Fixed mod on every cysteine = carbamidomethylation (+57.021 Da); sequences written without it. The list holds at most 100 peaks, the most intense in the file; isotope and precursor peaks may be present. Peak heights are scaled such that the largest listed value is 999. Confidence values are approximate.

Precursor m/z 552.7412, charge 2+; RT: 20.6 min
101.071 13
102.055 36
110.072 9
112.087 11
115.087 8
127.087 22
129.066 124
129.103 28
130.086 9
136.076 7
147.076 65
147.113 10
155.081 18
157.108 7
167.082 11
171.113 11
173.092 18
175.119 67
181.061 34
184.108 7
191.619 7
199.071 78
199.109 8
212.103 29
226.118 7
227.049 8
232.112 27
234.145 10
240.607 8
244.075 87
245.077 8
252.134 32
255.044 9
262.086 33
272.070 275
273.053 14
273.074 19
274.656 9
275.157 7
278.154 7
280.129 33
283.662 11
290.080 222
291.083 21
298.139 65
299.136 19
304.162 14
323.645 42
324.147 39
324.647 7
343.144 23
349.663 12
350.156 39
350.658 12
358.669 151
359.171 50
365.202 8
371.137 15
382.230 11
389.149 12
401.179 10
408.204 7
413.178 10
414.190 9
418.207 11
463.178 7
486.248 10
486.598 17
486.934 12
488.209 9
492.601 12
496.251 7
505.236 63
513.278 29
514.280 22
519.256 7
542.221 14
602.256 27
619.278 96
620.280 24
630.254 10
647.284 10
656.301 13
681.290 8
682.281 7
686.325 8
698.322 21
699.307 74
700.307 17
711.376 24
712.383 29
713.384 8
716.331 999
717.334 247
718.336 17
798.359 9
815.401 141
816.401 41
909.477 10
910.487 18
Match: ECVPNSNER
Confidence: very strong, 99%
Alternatives: none close
Modifications: only the fixed ones
Share of listed intensity explained: 70%
Bonds covered: 7 of 8
Organism: Bos taurus
Neutral mass: 1103.468 Da
Fragment annotation: 716.331 -> y_6; 272.070 -> b_2-H2O; 717.334 -> y_6 iso1; 290.080 -> b_2; 358.669 -> y_6(2+); 815.401 -> y_7; 619.278 -> y_5; 699.307 -> y_6-NH3; 175.119 -> y_1; 505.236 -> y_4; 359.171 -> y_6(2+) iso1; 816.401 -> y_7 iso1; 350.156 -> y_6-NH3(2+); 102.055 -> a_1; 262.086 -> a_2; 212.103 -> int(PN); 602.256 -> y_5-NH3; 620.280 -> y_5 iso1; 698.322 -> y_6-H2O; 291.083 -> b_2 iso1; 299.136 -> int(PNS); 273.074 -> b_2-H2O iso1; 718.336 -> y_6 iso2; 700.307 -> y_6-NH3 iso1; 371.137 -> b_3-H2O; 542.221 -> int(PNSNE); 304.162 -> y_2; 349.663 -> y_6-H2O(2+); 389.149 -> b_3; 350.658 -> y_6-NH3(2+) iso1; 418.207 -> y_3; 112.087 -> imm R-NH3; 413.178 -> int(PNSN); 401.179 -> y_3-NH3; 408.204 -> y_7(2+); 184.108 -> int(PN-CO); 157.108 -> y_1-H2O

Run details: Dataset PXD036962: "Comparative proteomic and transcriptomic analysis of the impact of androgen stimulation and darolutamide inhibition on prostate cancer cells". Sample origin: Homo sapiens. Experimental condition: strain: VCaP; material: prostate cancer cell line. Proteolysis was carried out with trypsin. Instrument and fragmentation method: Q Exactive Plus, HCD.